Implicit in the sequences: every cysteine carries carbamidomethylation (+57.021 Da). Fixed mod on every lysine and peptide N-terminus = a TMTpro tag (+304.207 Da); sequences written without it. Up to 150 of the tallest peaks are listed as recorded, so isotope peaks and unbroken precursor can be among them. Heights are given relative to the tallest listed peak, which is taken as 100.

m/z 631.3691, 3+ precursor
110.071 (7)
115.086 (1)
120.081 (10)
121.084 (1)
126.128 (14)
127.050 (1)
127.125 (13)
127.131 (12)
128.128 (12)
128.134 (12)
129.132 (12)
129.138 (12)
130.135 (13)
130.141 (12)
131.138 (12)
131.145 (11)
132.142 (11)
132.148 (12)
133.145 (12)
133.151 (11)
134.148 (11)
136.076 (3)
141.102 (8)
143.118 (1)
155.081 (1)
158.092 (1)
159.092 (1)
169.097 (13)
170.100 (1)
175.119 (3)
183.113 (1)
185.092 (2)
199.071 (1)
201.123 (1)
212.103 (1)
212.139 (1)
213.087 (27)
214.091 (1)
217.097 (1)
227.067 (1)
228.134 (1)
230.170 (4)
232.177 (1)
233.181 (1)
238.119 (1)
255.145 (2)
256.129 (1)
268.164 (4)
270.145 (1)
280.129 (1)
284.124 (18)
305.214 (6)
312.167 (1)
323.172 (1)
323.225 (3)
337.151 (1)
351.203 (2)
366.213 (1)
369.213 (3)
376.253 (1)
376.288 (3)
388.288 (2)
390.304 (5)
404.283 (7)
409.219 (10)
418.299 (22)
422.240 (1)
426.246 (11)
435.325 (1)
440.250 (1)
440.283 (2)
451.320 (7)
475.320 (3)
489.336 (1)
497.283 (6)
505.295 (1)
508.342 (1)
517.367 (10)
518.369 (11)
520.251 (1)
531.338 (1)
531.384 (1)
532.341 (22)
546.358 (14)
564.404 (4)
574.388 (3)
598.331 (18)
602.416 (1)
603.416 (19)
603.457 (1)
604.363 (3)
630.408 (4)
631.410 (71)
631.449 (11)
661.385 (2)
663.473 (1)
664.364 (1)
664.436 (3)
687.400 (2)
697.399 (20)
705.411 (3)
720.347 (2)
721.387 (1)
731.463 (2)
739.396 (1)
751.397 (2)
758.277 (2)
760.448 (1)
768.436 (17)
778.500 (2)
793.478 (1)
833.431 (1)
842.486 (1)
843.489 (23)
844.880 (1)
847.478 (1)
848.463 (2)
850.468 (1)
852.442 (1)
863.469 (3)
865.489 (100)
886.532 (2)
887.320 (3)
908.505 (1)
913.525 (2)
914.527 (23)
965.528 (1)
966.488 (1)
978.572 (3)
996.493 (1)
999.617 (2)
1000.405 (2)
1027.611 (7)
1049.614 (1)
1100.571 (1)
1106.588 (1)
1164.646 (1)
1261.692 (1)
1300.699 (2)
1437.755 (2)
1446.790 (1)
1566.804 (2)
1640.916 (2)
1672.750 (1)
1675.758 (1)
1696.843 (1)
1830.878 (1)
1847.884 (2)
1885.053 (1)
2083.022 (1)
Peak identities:
mz,ion
175.119,y1
426.246,y4
497.283,y5
598.331,y6
697.399,y7
768.436,y8
865.489,y9
978.572,y10
1049.614,y11
1164.646,y12
1261.692,y13
418.299,b1
475.320,b2
532.341,b3
843.489,b6
914.527,b7
1027.611,b8
158.092,y1-NH3
255.145,y2-NH3
312.167,y3-NH3
409.219,y4-NH3
847.478,y9-H2O
848.463,y9-NH3
390.304,a1
886.532,a7
999.617,a8
141.102,internal PA-CO
155.081,internal PG
169.097,internal PA
183.113,internal VT-H2O
185.092,internal PD-CO
201.123,internal VT
213.087,internal PD
268.164,internal PAV
270.145,internal TAP
284.124,internal PDA
323.172,internal APGP
369.213,internal PAVT
440.250,internal PAVTA
305.214,tag ion
126.128,reporter ion
127.125,reporter ion
127.131,reporter ion
128.128,reporter ion
128.134,reporter ion
129.132,reporter ion
129.138,reporter ion
130.135,reporter ion
130.141,reporter ion
131.138,reporter ion
131.145,reporter ion
132.142,reporter ion
132.148,reporter ion
133.145,reporter ion
133.151,reporter ion
134.148,reporter ion
170.100,internal PA 13C
214.091,internal PD 13C
Candidate peptides:
1. IGGVPDALPAVTAPGPR (confident)
Modified residues: only the fixed ones | Molecular formula: C79[13C]7H143N21[15N]2O24 | Theoretical neutral mass: 1891.0852 Da | Precursor error: +0.1 ppm | Cleavages seen: 14 of 16 | Taxon: Rattus norvegicus | Precursor neutral mass: 1891.085 Da | Residues the ladder does not order: P14-P16

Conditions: Species sampled: Rattus norvegicus. Recorded for this sample: material: hippocampus; time: young adult (8 weeks old at start); tmt mix: ethanol gavage and water gavage rats; fraction: 6. Enzyme: trypsin. Instrument: Q Exactive HF.